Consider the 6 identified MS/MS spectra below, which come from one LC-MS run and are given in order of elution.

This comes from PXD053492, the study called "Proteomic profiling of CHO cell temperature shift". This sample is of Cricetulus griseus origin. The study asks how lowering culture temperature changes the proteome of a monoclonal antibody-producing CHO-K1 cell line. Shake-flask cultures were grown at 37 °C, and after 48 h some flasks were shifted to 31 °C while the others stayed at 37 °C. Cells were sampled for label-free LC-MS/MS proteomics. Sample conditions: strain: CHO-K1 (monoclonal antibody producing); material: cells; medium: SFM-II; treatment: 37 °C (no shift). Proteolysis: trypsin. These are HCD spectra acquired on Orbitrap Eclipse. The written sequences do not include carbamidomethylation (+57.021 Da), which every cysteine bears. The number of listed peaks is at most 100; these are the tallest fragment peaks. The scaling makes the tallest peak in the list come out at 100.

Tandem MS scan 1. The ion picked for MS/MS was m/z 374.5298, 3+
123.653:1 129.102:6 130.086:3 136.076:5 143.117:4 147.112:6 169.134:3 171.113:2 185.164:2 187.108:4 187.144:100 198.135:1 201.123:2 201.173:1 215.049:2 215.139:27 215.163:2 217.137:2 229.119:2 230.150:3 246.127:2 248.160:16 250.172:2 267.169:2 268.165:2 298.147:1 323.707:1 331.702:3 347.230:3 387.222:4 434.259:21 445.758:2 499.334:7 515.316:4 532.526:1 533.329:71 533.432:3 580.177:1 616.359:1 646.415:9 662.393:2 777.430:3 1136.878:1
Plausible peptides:
  ACLDYPVRK | 90%
Modifications: only the fixed ones; Measured neutral mass: 1120.568 Da
Peak annotations:
* 147.112 = y1
* 499.334 = y4
* 250.172 = y4^2+
* 662.393 = y5
* 331.702 = y5^2+
* 777.430 = y6
* 445.758 = y7^2+
* 129.102 = y1-18
* 130.086 = y1-17
* 136.076 = imm(Y)
Probably mixed in: TLVSVTK (2+), giving b2 215.139, y2 248.160, y3 347.230, y4 434.259, y5 533.329, y6 646.415

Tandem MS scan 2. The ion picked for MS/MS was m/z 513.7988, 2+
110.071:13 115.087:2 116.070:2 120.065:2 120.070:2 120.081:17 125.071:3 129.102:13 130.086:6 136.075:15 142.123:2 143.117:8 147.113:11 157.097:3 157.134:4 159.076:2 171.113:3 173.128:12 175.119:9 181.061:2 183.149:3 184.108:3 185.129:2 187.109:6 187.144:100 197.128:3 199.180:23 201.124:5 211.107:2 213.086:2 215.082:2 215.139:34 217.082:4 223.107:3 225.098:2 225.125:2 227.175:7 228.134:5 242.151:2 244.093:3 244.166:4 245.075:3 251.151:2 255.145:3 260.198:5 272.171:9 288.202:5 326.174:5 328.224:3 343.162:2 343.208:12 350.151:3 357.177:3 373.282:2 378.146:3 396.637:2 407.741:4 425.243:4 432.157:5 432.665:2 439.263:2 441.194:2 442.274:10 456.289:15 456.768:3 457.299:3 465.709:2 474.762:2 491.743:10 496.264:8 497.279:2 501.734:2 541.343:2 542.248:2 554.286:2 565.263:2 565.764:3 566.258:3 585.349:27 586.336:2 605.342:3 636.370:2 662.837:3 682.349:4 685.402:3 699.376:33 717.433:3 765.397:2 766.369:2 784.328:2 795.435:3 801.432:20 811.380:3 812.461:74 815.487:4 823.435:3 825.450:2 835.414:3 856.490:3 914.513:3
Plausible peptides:
  TILNELAPR | 99%
Modifications: none; Measured neutral mass: 1025.583 Da
Peak annotations:
* 175.119 = y1
* 272.171 = y2
* 343.208 = y3
* 456.289 = y4
* 699.376 = y6
* 812.461 = y7
* 215.139 = b2
* 328.224 = b3
* 442.274 = b4
* 255.145 = y2-17
* 439.263 = y4-17
* 682.349 = y6-17
* 795.435 = y7-17
* 197.128 = b2-18
* 425.243 = b4-17
* 554.286 = b5-17
* 187.144 = a2
* 157.134 = int. LA-28
* 185.129 = int. LA
* 199.180 = int. IL-28
* 227.175 = int. IL
* 228.134 = int. LN
* 244.093 = int. NE
* 357.177 = int. LNE

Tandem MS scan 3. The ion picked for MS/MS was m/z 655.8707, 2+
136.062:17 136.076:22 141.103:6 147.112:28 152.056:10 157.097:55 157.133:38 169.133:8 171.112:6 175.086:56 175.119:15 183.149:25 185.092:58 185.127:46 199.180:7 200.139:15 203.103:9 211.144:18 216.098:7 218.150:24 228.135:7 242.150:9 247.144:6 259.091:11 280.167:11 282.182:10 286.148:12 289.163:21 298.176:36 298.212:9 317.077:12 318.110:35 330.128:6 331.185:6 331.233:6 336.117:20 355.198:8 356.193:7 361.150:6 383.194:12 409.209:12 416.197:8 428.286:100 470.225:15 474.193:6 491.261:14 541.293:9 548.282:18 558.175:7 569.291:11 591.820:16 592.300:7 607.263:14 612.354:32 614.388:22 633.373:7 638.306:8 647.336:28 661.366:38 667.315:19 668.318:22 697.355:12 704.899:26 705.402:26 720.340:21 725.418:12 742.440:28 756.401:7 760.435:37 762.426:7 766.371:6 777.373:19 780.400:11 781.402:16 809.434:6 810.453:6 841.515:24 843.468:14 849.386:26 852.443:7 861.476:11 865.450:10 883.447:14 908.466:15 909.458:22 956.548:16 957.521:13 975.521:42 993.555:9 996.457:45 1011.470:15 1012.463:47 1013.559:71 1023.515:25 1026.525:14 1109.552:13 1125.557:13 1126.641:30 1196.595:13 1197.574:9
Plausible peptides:
  SPLGDVQSVPLAK | 99%
Modifications: none; Measured neutral mass: 1309.727 Da
Peak annotations:
* 147.112 = y1
* 218.150 = y2
* 331.233 = y3
* 428.286 = y4
* 614.388 = y6
* 742.440 = y7
* 841.515 = y8
* 956.548 = y9
* 1013.559 = y10
* 1126.641 = y11
* 612.354 = y12^2+
* 185.092 = b2
* 298.176 = b3
* 355.198 = b4
* 470.225 = b5
* 569.291 = b6
* 697.355 = b7
* 883.447 = b9
* 200.139 = y2-18
* 725.418 = y7-17
* 280.167 = b3-18
* 766.371 = b8-18
* 865.450 = b9-18
* 157.097 = a2
* 282.182 = int. PLA
* 383.194 = int. PLGD

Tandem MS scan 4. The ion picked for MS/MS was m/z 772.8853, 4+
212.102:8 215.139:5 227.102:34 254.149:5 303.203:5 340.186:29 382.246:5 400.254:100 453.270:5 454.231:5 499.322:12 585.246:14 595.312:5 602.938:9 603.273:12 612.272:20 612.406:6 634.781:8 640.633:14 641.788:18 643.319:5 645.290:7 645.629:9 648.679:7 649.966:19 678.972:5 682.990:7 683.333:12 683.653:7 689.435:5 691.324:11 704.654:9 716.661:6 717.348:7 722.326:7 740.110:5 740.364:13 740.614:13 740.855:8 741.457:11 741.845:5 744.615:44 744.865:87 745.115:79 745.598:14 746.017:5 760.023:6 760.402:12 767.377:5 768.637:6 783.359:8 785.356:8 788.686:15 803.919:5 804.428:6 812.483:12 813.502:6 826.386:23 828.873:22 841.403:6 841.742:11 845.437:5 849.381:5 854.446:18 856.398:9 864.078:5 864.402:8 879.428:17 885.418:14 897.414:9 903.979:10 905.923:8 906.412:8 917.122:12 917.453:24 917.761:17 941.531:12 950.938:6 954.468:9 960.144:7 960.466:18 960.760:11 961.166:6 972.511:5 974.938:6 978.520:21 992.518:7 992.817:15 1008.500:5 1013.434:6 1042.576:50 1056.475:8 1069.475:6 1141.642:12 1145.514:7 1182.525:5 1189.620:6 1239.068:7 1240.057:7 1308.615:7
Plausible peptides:
  IPEINSSDMSAHVTSPSGHVTEAEIVPVGK | 99%
Modifications: none; Measured neutral mass: 3087.512 Da
Peak annotations:
* 303.203 = y3
* 400.254 = y4
* 499.322 = y5
* 612.406 = y6
* 741.457 = y7
* 812.483 = y8
* 941.531 = y9
* 1042.576 = y10
* 1141.642 = y11
* 760.402 = y15^2+
* 803.919 = y16^2+
* 854.446 = y17^2+
* 903.979 = y18^2+
* 972.511 = y19^2+
* 648.679 = y19^3+
* 841.403 = y25^3+
* 879.428 = y26^3+
* 917.122 = y27^3+
* 960.144 = y28^3+
* 744.615 = y29^4+
* 340.186 = b3
* 453.270 = b4
* 856.398 = b8
* 1145.514 = b11
* 641.788 = b12^2+
* 691.324 = b13^2+
* 741.845 = b14^2+
* 785.356 = b15^2+
* 905.923 = b18^2+
* 649.966 = b19^3+
* 682.990 = b20^3+
* 716.661 = b21^3+
* 783.359 = b23^3+
* 1239.068 = b24^2+
* 826.386 = b24^3+
* 864.078 = b25^3+
* 382.246 = y4-18
* 845.437 = y17-18^2+
* 1056.475 = b10-18
* 897.414 = b18-17^2+
* 768.637 = precursor-17^4+
* 227.102 = int. PE
* 254.149 = int. PVG
* 454.231 = int. PEIN
* 744.865 = y29^4+ iso1
* 745.115 = y29^4+ iso2
* 804.428 = y16^2+ iso1
* 841.742 = y25^3+ iso1
* 917.453 = y27^3+ iso1

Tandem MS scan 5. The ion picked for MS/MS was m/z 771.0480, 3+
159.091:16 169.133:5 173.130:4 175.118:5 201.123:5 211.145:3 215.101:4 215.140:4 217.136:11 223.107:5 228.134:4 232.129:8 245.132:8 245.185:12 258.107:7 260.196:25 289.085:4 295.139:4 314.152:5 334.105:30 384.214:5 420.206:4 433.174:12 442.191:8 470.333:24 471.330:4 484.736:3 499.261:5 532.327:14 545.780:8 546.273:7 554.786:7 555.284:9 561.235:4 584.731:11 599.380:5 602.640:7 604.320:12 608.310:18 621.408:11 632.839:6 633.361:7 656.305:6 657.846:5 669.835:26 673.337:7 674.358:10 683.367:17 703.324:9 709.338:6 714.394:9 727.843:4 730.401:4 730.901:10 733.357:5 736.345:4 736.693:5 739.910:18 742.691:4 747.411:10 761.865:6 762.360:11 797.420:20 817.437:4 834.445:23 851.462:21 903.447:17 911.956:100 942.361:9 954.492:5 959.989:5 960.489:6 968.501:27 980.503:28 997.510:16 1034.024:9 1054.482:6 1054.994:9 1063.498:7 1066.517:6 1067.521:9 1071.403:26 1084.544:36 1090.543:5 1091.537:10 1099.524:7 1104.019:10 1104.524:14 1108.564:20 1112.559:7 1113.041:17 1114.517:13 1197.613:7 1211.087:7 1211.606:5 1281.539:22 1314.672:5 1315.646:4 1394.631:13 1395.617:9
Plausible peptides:
  ISMINNPSQEISYSNTPIFR | 99%
Modifications: none; Measured neutral mass: 2310.122 Da
Peak annotations:
* 175.118 = y1
* 532.327 = y4
* 633.361 = y5
* 747.411 = y6
* 834.445 = y7
* 997.510 = y8
* 499.261 = y8^2+
* 1084.544 = y9
* 1197.613 = y10
* 1099.524 = y19^2+
* 733.357 = y19^3+
* 201.123 = b2
* 673.337 = b6
* 1114.517 = b10
* 730.401 = y6-17
* 980.503 = y8-17
* 1066.517 = y9-18
* 1067.521 = y9-17
* 1090.543 = y19-18^2+
* 314.152 = b3-18
* 656.305 = b6-17
* 173.130 = a2
* 442.191 = int. PSQE

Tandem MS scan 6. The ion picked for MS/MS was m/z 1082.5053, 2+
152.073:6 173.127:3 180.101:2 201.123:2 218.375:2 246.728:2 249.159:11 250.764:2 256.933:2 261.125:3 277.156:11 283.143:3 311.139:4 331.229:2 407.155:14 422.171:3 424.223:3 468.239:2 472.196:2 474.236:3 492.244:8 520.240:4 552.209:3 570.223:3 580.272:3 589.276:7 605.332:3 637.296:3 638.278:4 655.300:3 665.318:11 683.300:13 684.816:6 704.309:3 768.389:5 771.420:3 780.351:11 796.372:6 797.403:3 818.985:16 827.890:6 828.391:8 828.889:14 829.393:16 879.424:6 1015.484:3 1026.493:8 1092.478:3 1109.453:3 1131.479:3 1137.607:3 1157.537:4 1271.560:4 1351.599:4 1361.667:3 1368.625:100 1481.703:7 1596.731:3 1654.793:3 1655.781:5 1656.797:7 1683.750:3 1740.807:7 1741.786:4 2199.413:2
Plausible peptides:
  IYFGSDIPNMFVDSSCALK | 99%
Modifications: only the fixed ones; Measured neutral mass: 2162.996 Da
Peak annotations:
* 331.229 = y3
* 665.318 = y6
* 780.351 = y7
* 879.424 = y8
* 1026.493 = y9
* 1157.537 = y10
* 1271.560 = y11
* 1368.625 = y12
* 684.816 = y12^2+
* 1481.703 = y13
* 1596.731 = y14
* 1683.750 = y15
* 1740.807 = y16
* 277.156 = b2
* 424.223 = b3
* 683.300 = b6
* 796.372 = b7
* 474.236 = y4-17
* 1351.599 = y12-17
* 249.159 = a2
* 655.300 = a6
* 768.389 = a7
* 283.143 = int. YF-28
* 311.139 = int. YF
* 407.155 = int. FGSD
* 589.276 = int. PNMFV
* 704.309 = int. PNMFVD